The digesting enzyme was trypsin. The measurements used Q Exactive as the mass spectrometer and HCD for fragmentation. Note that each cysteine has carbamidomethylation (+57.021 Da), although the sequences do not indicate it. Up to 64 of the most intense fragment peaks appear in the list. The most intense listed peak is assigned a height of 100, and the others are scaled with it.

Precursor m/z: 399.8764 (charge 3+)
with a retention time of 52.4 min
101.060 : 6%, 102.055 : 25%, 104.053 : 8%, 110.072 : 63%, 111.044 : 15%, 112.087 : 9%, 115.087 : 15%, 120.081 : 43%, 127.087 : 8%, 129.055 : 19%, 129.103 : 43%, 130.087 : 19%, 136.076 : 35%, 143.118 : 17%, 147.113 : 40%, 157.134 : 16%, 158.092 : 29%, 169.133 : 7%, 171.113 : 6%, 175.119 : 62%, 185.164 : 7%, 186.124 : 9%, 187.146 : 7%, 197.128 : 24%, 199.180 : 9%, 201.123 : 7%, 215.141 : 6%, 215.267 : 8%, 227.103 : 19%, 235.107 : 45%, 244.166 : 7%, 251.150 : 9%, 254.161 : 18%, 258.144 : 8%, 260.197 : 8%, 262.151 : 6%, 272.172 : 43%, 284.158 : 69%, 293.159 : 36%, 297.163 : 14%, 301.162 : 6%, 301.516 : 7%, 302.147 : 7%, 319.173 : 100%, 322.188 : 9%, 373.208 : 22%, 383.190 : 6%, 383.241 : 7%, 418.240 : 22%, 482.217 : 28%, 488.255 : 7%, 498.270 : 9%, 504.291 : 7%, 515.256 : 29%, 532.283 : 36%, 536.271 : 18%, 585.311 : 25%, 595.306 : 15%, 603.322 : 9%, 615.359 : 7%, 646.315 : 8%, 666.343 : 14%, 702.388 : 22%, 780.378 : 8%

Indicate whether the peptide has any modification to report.
No reportable modification.

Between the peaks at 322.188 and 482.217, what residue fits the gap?
Between the peaks lies a gap of 160.029, matching cysteine (C) with carbamidomethylation, for which the residue mass is 160.031.

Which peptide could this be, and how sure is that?
ALHCIANVGSR - 0.99

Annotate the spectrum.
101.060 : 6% ?, 102.055 : 25% ?, 104.053 : 8% ?, 110.072 : 63% imm. H, 111.044 : 15% ?, 112.087 : 9% imm. R-NH3, 115.087 : 15% ?, 120.081 : 43% ?, 127.087 : 8% ?, 129.055 : 19% ?, 129.103 : 43% ?, 130.087 : 19% ?, 136.076 : 35% ?, 143.118 : 17% ?, 147.113 : 40% ?, 157.134 : 16% a2+, 158.092 : 29% y1-NH3+, 169.133 : 7% ?, 171.113 : 6% ?, 175.119 : 62% y1+, 185.164 : 7% ?, 186.124 : 9% ?, 187.146 : 7% ?, 197.128 : 24% ?, 199.180 : 9% ?, 201.123 : 7% ?, 215.141 : 6% ?, 215.267 : 8% ?, 227.103 : 19% ?, 235.107 : 45% ?, 244.166 : 7% ?, 251.150 : 9% LH internal, 254.161 : 18% ?, 258.144 : 8% ?, 260.197 : 8% ?, 262.151 : 6% y2+, 272.172 : 43% ?, 284.158 : 69% ?, 293.159 : 36% y6-H2O++, 297.163 : 14% ?, 301.162 : 6% y3-H2O+, 301.516 : 7% ?, 302.147 : 7% y3-NH3+, 319.173 : 100% y3+, 322.188 : 9% b3+, 373.208 : 22% ?, 383.190 : 6% ?, 383.241 : 7% ?, 418.240 : 22% y4+, 482.217 : 28% b4+, 488.255 : 7% ?, 498.270 : 9% ?, 504.291 : 7% ?, 515.256 : 29% y5-NH3+, 532.283 : 36% y5+, 536.271 : 18% ?, 585.311 : 25% y6-H2O+, 595.306 : 15% b5+, 603.322 : 9% y6+, 615.359 : 7% ?, 646.315 : 8% ?, 666.343 : 14% b6+, 702.388 : 22% ?, 780.378 : 8% b7+